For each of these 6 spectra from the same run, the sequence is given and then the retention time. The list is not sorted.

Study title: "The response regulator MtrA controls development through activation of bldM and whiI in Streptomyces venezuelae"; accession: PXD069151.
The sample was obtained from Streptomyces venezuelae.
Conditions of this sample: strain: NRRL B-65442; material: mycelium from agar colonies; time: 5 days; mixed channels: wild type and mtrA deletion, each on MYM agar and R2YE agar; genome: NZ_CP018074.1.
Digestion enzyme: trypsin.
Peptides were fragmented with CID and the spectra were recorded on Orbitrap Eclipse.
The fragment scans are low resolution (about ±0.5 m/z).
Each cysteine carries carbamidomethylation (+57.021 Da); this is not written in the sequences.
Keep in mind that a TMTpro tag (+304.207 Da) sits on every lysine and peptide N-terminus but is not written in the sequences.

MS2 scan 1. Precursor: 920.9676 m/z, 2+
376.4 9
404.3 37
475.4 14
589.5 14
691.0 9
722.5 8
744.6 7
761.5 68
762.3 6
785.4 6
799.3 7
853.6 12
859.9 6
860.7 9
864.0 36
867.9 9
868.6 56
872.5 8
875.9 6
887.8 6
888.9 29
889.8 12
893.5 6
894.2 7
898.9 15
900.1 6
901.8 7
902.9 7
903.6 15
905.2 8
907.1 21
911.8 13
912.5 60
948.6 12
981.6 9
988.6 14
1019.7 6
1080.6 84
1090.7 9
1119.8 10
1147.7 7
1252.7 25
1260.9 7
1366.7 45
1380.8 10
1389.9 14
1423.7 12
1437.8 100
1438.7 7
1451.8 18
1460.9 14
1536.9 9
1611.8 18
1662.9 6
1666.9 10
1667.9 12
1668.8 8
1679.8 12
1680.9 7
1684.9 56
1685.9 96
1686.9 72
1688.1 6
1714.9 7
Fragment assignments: y13 = 1437.8, y9 = 1080.6, b5 = 761.5, y12 = 1366.7, b1 = 404.3, y11 = 1252.7, b11 = 1451.8, b7 = 988.6, b2 = 475.4, b3 = 589.5, parent-H2O^2+ = 911.8, y7 = 853.6, b13 iso1 = 1667.9, b8 = 1119.8, b10 = 1380.8, b13 = 1666.9, y8 = 981.6, b6 = 860.7, a1 = 376.4, y6 = 722.5, y13 iso1 = 1438.7, b5-NH3 = 744.6
Best match: VANGDVQMNFAQSR
Est. probability: 0.99
Retention time: 59.3 min

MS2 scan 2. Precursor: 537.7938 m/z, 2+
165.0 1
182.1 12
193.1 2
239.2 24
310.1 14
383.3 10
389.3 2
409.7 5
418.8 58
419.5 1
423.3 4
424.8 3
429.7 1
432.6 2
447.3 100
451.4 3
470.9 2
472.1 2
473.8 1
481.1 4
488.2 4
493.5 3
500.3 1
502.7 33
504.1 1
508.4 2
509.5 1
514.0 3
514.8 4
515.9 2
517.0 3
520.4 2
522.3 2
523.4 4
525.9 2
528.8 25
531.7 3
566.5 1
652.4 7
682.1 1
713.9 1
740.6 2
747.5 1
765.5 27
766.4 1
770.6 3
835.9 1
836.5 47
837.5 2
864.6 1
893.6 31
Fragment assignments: b5 = 836.5, b6 = 893.6, b4 = 765.5, parent-H2O^2+ = 528.8, y2 = 239.2, y3 = 310.1, y1 = 182.1, b3 = 652.4, y4 = 423.3, b2 = 523.4, b5 iso1 = 837.5, b4 iso1 = 766.4
Best match: AFEIAGY
Est. probability: 0.98
Retention time: 80.7 min

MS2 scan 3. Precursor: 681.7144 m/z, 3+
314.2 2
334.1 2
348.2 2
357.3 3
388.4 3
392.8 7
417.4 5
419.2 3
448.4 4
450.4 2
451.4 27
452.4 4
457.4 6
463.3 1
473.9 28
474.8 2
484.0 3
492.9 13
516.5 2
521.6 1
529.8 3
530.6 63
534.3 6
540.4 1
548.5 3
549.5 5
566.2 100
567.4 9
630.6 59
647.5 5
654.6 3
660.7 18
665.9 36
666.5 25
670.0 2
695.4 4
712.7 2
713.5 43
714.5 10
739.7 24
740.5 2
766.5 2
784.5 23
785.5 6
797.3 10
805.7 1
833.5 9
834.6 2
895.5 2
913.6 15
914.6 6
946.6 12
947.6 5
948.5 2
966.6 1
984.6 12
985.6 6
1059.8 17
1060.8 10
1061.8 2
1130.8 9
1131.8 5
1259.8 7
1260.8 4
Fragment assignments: b8^2+ = 566.2, b7^2+ = 530.6, b9^2+ = 630.6, y3 = 713.5, b10^2+ = 665.9, b6^2+ = 473.9, y1 = 451.4, b11^2+ = 739.7, y4 = 784.5, b7 = 1059.8, y5 = 913.6, y6^2+ = 492.9, b6 = 946.6, y6 = 984.6, b12^2+ = 797.3, y3 iso1 = 714.5, b7 iso1 = 1060.8, b8 = 1130.8, b5 = 833.5, y4^2+ = 392.8, b9 = 1259.8, y6 iso1 = 985.6, b2 = 534.3, y4 iso1 = 785.5, y5 iso1 = 914.6, y5^2+ = 457.4, b6 iso1 = 947.6, b8 iso1 = 1131.8, b3 = 647.5, b9 iso1 = 1260.8, y3-H2O = 695.4, y1 iso1 = 452.4, y3^2+ = 357.3, y6-H2O^2+ = 484.0, y2-H2O = 548.5, b5 iso1 = 834.6
Best match: TQIGELIAEAM(ox)DK
Est. probability: 0.99
Retention time: 85.7 min

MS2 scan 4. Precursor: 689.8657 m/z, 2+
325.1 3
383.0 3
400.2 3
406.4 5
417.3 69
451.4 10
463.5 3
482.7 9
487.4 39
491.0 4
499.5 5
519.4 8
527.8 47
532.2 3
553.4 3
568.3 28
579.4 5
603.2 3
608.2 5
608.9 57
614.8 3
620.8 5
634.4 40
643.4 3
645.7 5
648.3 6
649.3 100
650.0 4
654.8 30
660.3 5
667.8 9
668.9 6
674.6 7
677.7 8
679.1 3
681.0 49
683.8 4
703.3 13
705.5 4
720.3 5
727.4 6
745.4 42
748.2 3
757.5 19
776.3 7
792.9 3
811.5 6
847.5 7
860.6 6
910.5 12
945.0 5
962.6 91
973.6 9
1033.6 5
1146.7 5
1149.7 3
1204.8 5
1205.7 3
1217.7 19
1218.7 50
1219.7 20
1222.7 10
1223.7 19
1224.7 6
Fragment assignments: b7 = 962.6, y4 = 417.3, parent-H2O^2+ = 681.0, y8 = 745.4, b3 = 634.4, y10^2+ = 487.4, y10 = 973.6, b2 = 519.4, b6 = 847.5, y8-H2O = 727.4, b8 = 1033.6, b1 = 406.4, b4 = 705.5, y4-NH3 = 400.2
Best match: TLDAAADAGNR
Est. probability: 0.99
Retention time: 43.8 min

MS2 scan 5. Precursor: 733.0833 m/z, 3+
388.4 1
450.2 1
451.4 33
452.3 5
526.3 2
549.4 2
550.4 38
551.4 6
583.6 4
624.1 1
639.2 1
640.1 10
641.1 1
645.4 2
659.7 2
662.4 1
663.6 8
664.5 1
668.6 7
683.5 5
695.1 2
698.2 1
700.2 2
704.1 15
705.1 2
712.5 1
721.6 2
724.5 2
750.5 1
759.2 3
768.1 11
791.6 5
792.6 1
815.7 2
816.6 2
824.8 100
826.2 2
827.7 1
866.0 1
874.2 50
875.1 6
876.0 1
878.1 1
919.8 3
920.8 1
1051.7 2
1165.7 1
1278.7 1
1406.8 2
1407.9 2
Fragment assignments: b12^2+ = 824.8, b13^2+ = 874.2, y2 = 550.4, y1 = 451.4, b10^2+ = 704.1, b11^2+ = 768.1, b8^2+ = 640.1, y3 = 663.6, b9^2+ = 668.6, y2 iso1 = 551.4, y1 iso1 = 452.3, y4 = 791.6, b7^2+ = 583.6, b11-H2O^2+ = 759.2, y6 = 919.8, b10-H2O^2+ = 695.1, b12-H2O^2+ = 815.7, b10 = 1406.8, b10 iso1 = 1407.9, b7 = 1165.7, y4 iso1 = 792.6, b8 = 1278.7, y6 iso1 = 920.8, y3 iso1 = 664.5
Best match: IEDPYENLGAQLVK
Est. probability: 0.99
Retention time: 81.3 min

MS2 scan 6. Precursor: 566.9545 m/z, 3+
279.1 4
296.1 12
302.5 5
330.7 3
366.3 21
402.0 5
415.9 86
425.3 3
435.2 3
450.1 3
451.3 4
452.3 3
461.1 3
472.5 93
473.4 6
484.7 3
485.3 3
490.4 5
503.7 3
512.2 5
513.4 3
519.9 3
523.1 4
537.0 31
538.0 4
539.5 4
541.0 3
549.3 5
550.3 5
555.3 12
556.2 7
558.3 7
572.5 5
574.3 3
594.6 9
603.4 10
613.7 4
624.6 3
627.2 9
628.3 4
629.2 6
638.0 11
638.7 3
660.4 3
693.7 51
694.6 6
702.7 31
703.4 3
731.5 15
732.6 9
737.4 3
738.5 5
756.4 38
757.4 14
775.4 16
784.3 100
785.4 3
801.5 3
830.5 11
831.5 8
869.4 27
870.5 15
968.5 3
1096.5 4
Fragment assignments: b12^2+ = 784.3, b7^2+ = 472.5, b6^2+ = 415.9, b11-H2O^2+ = 693.7, y6 = 756.4, b11^2+ = 702.7, b8^2+ = 537.0, y7 = 869.4, b5^2+ = 366.3, b5 = 731.5, y7 iso1 = 870.5, y6 iso1 = 757.4, y2 = 296.1, b6 = 830.5, b10^2+ = 638.0, b3 = 603.4, y5 = 627.2, b9^2+ = 594.6, b5 iso1 = 732.6, b2 = 490.4, y4 = 512.2, y5 iso1 = 628.3, y10 = 1096.5, y2-NH3 = 279.1, b4 = 660.4, y3 = 425.3, y8 = 968.5
Best match: NAIGAVLEDSEYN
Est. probability: 0.99
Retention time: 77.8 min